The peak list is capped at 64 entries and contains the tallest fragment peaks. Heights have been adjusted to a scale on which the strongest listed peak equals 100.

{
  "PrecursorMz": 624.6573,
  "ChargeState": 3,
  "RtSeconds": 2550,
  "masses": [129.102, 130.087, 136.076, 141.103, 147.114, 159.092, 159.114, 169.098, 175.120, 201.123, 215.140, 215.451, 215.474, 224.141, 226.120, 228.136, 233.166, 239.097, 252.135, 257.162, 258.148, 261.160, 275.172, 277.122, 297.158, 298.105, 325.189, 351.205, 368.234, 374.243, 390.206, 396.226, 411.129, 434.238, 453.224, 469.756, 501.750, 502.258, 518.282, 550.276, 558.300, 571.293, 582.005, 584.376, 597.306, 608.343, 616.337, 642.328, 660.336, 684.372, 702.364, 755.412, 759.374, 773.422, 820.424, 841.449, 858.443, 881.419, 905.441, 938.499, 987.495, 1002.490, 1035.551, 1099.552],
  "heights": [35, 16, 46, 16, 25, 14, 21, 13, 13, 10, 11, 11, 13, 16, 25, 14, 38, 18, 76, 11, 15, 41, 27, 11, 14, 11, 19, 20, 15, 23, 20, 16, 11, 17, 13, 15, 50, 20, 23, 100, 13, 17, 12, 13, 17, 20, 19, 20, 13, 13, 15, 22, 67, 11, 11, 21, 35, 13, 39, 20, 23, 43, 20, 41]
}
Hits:
#1 APQVYTIPPPK[Carboxymethyl]EQM[Oxidation]AK (likely)
Measured neutral mass: 1870.950 Da
Peak identities: 129.10 -> y1-H2O | 130.09 -> y1-NH3 | 136.08 -> immonium Y | 141.10 -> a2 | 147.11 -> y1 | 169.10 -> b2 | 201.12 -> y2-NH3 | 297.16 -> b3 | 325.19 -> int. PQV | 396.23 -> b4 | 453.22 -> y7++ | 469.76 -> y8-CH4SO++ | 501.75 -> y8++ | 518.28 -> y9-CH4SO++ | 550.28 -> y9++ | 642.33 -> b6-H2O | 660.34 -> b6 | 755.41 -> b7-H2O | 773.42 -> b7 | 841.45 -> y7-CH4SO | 905.44 -> y7 | 938.50 -> y8-CH4SO | 1002.49 -> y8 | 1035.55 -> y9-CH4SO | 1099.55 -> y9

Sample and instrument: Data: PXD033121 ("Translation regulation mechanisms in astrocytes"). The biological material was derived from Mus musculus. The protease here was trypsin. Acquisition details: instrument Q Exactive HF, fragmentation HCD.